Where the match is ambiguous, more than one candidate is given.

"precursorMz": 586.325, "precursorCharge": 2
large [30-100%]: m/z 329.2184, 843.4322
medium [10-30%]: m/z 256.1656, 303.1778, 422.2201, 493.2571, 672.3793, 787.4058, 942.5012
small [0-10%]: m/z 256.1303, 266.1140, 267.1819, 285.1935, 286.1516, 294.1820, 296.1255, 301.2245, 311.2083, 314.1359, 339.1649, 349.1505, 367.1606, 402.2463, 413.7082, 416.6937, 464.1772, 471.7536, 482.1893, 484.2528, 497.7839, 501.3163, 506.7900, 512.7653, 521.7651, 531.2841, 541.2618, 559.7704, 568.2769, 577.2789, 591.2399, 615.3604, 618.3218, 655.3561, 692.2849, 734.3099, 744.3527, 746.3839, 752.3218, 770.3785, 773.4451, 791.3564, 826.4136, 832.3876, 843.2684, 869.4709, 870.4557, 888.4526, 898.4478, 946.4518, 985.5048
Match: TKVPQSLDQR
Estimated probability: 99%
Modifications: none; Protein's organism: Myxococcus xanthus; Measured neutral mass: 1170.635 Da; Stretches of unproven order: T1-K2, L7-D8, Q9-R10
Peak assignments: 286.1516 = y2-NH3 | 301.2245 = a3 | 303.1778 = y2 | 311.2083 = b3-H2O | 329.2184 = b3 | 413.7082 = y7-NH3++ | 422.2201 = y7++ | 471.7536 = y8++ | 531.2841 = y4 | 541.2618 = int PQSLD | 618.3218 = y5 | 746.3839 = y6 | 826.4136 = y7-NH3 | 843.4322 = y7 | 869.4709 = b8 | 942.5012 = y8

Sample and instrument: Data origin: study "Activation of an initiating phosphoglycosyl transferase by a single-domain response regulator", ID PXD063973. The sample was sourced from Myxococcus xanthus DK 1622. Experimental condition: strain: DK1622 background; material: cells. Digestion: trypsin. MS instrument: Orbitrap Exploris 480 | fragmentation: HCD.